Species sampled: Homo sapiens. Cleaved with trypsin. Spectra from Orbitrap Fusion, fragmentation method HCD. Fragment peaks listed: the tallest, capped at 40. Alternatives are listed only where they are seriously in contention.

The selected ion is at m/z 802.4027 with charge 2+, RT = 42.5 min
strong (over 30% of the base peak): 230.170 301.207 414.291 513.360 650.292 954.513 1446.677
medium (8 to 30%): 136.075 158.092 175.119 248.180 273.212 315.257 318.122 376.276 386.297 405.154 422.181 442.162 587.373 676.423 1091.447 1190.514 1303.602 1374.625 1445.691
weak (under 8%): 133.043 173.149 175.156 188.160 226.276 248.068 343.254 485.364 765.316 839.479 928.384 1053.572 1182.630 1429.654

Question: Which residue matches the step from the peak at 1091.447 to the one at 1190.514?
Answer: Spacing 99.067 -> valine (V), residue mass 99.068.

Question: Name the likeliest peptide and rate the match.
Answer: [TMT6plex]-ALVYYDVESC[Carbamidomethyl]R
Conf.: 99%

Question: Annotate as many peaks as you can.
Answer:
| m/z | ion |
|---|---|
| 230.170 | whole tag |
| 650.292 | y5 |
| 301.207 | b1 |
| 414.291 | b2 |
| 954.513 | b6 |
| 513.360 | b3 |
| 175.119 | y1 |
| 273.212 | a1 |
| 422.181 | y3 |
| 676.423 | b4 |
| 1091.447 | y8 |
| 136.075 | immonium Y |
| 1190.514 | y9 |
| 318.122 | y2-NH3 |
| 1303.602 | y10 |
| 158.092 | y1-NH3 |
| 386.297 | a2 |
| 405.154 | y3-NH3 |
| 442.162 | int YYD |
| 248.068 | int SC[Carbamidomethyl] |
| 928.384 | y7 |
| 133.043 | immonium C(cam) |
| 1053.572 | b7 |
| 765.316 | y6 |
| 1182.630 | b8 |
| 485.364 | a3 |
| 839.479 | b5 |

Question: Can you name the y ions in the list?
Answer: y1, y3, y5, y6, y7, y8, y9 and y10.